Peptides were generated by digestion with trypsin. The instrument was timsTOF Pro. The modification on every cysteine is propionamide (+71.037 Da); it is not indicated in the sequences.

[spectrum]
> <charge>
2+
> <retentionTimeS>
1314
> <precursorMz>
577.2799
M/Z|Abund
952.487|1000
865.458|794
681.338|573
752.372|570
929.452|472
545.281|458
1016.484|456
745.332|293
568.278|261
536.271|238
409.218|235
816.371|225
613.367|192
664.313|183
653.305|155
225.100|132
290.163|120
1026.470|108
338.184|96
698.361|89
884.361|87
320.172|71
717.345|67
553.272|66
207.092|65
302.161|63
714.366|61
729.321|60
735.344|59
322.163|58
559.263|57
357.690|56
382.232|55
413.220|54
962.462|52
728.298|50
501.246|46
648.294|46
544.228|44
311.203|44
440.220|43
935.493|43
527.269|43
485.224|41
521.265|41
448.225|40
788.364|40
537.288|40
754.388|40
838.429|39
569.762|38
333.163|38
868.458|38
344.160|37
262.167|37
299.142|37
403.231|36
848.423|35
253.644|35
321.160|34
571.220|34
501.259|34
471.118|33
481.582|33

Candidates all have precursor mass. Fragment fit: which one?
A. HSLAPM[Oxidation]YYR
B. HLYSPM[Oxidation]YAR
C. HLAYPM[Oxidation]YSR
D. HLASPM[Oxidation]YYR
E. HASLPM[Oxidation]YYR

Pick A, HSLAPM[Oxidation]YYR.

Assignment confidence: 85%
Also possible: HSLAP[Oxidation]MYYR (10%)
Labelled peaks for the leading candidate:
- b(2)-H2O, 207.092
- b(2), 225.100
- b(5)²⁺, 253.644
- b(3)-H2O, 320.172
- y(2)-NH3, 321.160
- b(3), 338.184
- b(4), 409.218
- y(3), 501.246
- prec-CH4SO²⁺, 545.281
- prec-H2O²⁺, 568.278
- int. PM[Oxidation]YY, 571.220
- b(6), 653.305
- y(5)-CH4SO, 681.338
- y(5)-NH3, 728.298
- y(5), 745.332
- y(6)-CH4SO, 752.372
- b(7), 816.371
- y(7)-CH4SO, 865.458
- y(7), 929.452
- y(8)-CH4SO, 952.487
- y(8), 1016.484